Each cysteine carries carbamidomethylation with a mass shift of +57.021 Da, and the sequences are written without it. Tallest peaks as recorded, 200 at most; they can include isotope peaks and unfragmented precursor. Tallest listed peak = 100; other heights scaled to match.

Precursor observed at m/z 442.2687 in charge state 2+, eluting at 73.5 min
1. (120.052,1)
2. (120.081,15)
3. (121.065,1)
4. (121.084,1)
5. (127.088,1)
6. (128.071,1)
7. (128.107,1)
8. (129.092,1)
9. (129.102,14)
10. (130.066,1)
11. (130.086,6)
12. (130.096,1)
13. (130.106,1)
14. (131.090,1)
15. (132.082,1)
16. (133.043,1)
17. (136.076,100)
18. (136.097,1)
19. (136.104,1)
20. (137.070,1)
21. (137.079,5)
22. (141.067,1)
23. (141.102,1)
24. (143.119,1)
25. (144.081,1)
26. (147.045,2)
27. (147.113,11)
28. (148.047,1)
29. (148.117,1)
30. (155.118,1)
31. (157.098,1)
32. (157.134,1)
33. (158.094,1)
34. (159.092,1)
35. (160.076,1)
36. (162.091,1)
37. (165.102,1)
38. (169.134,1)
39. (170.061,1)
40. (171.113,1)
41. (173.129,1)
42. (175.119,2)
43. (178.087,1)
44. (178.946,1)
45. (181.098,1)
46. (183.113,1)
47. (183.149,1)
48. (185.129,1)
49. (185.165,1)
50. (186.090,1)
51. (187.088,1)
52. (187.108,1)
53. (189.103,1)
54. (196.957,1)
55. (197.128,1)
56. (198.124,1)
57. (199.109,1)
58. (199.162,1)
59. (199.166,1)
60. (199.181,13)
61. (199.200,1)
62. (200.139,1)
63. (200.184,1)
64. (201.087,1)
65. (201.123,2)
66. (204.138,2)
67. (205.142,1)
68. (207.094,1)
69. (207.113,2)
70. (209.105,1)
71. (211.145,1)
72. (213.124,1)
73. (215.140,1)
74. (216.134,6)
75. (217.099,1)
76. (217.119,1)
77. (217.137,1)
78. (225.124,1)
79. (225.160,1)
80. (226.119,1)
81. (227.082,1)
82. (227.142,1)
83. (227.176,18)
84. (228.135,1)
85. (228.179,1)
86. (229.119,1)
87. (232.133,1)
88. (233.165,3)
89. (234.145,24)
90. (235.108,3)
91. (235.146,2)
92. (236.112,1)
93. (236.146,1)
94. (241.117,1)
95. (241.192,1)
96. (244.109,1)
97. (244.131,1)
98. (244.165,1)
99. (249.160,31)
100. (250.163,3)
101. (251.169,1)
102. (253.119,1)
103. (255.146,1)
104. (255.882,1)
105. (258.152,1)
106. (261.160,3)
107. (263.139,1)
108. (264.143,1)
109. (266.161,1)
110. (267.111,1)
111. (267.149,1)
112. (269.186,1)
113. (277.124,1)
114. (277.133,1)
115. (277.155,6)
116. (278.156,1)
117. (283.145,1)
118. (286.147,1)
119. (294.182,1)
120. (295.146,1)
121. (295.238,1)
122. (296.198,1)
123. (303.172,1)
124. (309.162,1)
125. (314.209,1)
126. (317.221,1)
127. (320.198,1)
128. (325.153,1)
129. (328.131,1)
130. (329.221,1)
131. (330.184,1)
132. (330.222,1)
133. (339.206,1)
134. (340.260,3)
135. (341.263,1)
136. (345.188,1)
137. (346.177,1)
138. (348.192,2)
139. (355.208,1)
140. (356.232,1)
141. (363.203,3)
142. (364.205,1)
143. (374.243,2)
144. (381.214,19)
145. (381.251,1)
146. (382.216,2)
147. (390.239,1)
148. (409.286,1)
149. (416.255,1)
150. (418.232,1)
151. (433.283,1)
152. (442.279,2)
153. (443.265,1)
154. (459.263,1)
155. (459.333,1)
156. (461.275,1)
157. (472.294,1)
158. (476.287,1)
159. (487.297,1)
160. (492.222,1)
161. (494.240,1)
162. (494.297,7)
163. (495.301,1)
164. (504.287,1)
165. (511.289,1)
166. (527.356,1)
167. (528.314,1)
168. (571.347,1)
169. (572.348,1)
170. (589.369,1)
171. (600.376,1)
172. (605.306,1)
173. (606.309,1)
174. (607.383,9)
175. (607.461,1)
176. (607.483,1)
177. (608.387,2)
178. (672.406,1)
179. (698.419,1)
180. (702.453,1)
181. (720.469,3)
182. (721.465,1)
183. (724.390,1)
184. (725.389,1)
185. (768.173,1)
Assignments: {"147.11": "y1+ +K", "234.15": "y2+ +S", "381.21": "y3+ +F", "494.30": "y4+ +L", "607.38": "y5+ +L", "720.47": "y6+ +L", "277.16": "b2+ +YL", "390.24": "b3+ +L", "129.10": "y1-H2O+", "130.09": "y1-NH3+", "216.13": "y2-H2O+", "217.12": "y2-NH3+", "363.20": "y3-H2O+", "476.29": "y4-H2O+", "589.37": "y5-H2O+", "702.45": "y6-H2O+", "249.16": "a2+", "199.18": "int(LL-CO)", "207.11": "int(FS-CO)", "217.10": "int(FS-H2O)", "227.18": "int(LL)", "233.17": "int(LF-CO)", "235.11": "int(FS)", "261.16": "int(LF)", "330.18": "int(LFS-H2O)", "340.26": "int(LLL)", "348.19": "int(LFS)", "374.24": "int(LLF)", "461.28": "int(LLFS)", "120.08": "imm F", "136.08": "imm Y", "121.08": "imm F isotope", "131.09": "y1-NH3+ isotope", "148.12": "y1+ isotope", "200.18": "int(LL-CO) isotope", "217.14": "y2-H2O+ isotope", "228.18": "int(LL) isotope", "236.11": "int(FS) isotope", "250.16": "a2+ isotope", "251.17": "a2+ 2nd isotope", "278.16": "b2+ isotope", "341.26": "int(LLL) isotope", "364.21": "y3-H2O+ isotope", "382.22": "y3+ isotope", "495.30": "y4+ isotope", "608.39": "y5+ isotope"}
Peptide call: YLLLFSK
How sure: almost certain, 99%
Modifications: none; Elemental formula: C45H70N8O10; Theoretical neutral mass: 882.5215 Da; Precursor error: +1.5 ppm; Matched intensity: 84%; Cleavages seen: 6 of 6; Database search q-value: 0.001; Source protein: Uncharacterized protein (TDE_1527, Q73MI1); Residues: 92-98; Species: Treponema denticola; Stretches of unproven order: none

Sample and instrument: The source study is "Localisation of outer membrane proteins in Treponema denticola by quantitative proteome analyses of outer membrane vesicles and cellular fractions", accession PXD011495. The sample was obtained from Treponema denticola ATCC 35405. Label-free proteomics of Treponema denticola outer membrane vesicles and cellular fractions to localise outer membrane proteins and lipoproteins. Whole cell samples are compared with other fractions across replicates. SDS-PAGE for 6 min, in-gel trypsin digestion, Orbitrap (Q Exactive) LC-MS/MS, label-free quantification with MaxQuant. Enzyme: trypsin. Peptides were fragmented with HCD and the spectra were recorded on Q Exactive.